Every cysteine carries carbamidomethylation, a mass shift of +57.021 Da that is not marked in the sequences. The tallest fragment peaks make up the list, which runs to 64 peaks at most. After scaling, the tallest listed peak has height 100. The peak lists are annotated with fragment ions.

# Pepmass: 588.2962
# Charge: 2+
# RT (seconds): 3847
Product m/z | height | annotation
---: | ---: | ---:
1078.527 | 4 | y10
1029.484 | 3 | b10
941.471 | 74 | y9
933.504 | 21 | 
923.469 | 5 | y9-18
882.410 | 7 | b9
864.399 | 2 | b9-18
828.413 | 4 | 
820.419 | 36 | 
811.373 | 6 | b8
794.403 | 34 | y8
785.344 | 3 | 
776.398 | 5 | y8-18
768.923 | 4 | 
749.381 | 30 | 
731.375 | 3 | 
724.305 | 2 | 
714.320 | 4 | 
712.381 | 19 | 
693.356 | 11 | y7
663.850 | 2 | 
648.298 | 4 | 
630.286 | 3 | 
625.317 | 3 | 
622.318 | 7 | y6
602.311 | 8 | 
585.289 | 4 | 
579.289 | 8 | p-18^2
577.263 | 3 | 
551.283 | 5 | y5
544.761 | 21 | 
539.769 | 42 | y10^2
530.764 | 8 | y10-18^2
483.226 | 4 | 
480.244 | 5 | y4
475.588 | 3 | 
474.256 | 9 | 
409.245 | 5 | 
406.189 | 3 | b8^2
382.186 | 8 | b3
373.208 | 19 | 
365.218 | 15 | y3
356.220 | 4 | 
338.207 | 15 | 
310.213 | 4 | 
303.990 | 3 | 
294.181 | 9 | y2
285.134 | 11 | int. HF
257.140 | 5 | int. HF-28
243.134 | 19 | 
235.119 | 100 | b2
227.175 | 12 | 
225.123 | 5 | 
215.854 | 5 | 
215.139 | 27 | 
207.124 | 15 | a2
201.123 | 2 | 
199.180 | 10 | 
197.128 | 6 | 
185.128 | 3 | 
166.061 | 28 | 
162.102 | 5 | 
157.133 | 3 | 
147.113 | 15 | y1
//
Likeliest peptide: PHFTAAADAFK (confidence 99%)
Modified residues: none | Formula: C55H78N14O15 | Precursor error: +0.6 ppm | Bonds covered: 10 of 10 | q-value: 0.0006 | Source protein: Protein disulfide-isomerase A5 (PDIA5, Q2KIL5) | Species: Bos taurus | Peptide ends: one end was not made by the enzyme | Order not shown by the fragments: none

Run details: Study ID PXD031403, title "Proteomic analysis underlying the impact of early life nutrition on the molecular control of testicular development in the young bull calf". Sample from Bos taurus. Sample conditions: material: testes parenchyma. The peptides come from proteins digested with trypsin. MS2 spectra: HCD, acquired on Q Exactive.